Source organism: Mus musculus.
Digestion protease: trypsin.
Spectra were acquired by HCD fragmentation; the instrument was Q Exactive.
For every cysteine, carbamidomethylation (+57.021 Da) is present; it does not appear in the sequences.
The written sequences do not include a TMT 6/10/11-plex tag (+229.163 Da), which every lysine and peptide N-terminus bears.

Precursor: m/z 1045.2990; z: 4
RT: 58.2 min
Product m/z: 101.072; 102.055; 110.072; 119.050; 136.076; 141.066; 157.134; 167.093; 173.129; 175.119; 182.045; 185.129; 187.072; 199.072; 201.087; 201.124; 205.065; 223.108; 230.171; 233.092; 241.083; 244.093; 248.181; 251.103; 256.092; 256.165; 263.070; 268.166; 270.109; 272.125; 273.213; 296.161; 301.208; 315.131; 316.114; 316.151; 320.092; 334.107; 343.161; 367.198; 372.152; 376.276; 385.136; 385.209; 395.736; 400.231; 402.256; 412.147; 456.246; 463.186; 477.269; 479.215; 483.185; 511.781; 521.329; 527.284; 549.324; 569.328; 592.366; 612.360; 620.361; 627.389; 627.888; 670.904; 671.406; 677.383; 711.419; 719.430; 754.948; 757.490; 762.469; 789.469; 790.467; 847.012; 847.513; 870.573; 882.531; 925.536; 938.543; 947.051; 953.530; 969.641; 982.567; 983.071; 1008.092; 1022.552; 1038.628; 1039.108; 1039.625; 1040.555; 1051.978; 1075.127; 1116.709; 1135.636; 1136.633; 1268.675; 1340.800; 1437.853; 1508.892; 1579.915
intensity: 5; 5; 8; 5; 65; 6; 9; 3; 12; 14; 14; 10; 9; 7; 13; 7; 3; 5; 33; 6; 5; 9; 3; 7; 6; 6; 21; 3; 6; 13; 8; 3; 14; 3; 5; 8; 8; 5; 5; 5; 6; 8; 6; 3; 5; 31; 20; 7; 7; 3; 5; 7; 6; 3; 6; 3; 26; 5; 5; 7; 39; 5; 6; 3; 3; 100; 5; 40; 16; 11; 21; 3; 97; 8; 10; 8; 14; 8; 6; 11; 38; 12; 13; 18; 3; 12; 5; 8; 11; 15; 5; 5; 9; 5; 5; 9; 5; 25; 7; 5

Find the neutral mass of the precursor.
M = (m/z − 1.00728) × 4 = 4177.167 Da.

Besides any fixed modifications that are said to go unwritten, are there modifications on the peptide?
Yes. Modification list: oxidation on M11.

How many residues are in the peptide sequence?
It contains 35 residues.

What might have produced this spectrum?
ATFAGLYSLDM[Oxidation]GEEGDQAIAEALAAPSHFVLKPQR 99%

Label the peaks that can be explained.
101.072 (immonium Q), 102.055 (immonium E), 110.072 (immonium H), 136.076 (immonium Y), 157.134 (AI-CO internal), 173.129 (SL-CO internal), 175.119 (y1), 185.129 (AI internal), 187.072 (GE internal), 201.087 (AE internal), 201.124 (SL internal), 205.065 (M[Oxidation]G internal), 223.108 (YS-CO internal), 230.171 (whole tag), 233.092 (YS-H2O internal), 244.093 (DQ internal), 251.103 (YS internal), 256.165 (AIA internal), 263.070 (DM[Oxidation] internal), 272.125 (AEA internal), 273.213 (a1), 301.208 (b1), 315.131 (DQA internal), 316.114 (GEE internal), 316.151 (SLD internal), 320.092 (DM[Oxidation]G internal), 334.107 (M[Oxidation]GE internal), 372.152 (GDQA internal), 385.209 (AIAE internal), 400.231 (y3), 402.256 (b2), 463.186 (SLDM[Oxidation] internal), 477.269 (LYSL internal), 479.215 (YSLD internal), 521.329 (a3), 549.324 (b3), 592.366 (a4), 620.361 (b4), 627.389 (y8²⁺), 627.888 (y8²⁺+i), 670.904 (y9²⁺), 671.406 (y9²⁺+i), 677.383 (b5), 719.430 (y10²⁺), 754.948 (y11²⁺), 757.490 (y4), 762.469 (a6), 790.467 (b6), 847.012 (y13²⁺), 847.513 (y13²⁺+i), 870.573 (y5), 882.531 (y14²⁺), 925.536 (a7), 938.543 (y15-NH3²⁺), 947.051 (y15²⁺), 953.530 (b7), 969.641 (y6), 982.567 (y16²⁺), 983.071 (y16²⁺+i), 1022.552 (b8-H2O), 1039.108 (y17²⁺), 1040.555 (b8), 1116.709 (y7), 1135.636 (b9-H2O), 1136.633 (b9-H2O+i), 1268.675 (b10), 1340.800 (y9), 1437.853 (y10), 1508.892 (y11), 1579.915 (y12)

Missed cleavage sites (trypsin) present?
None present.

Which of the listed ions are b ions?
b1, b2, b3, b4, b5, b6, b7, b8 and b10.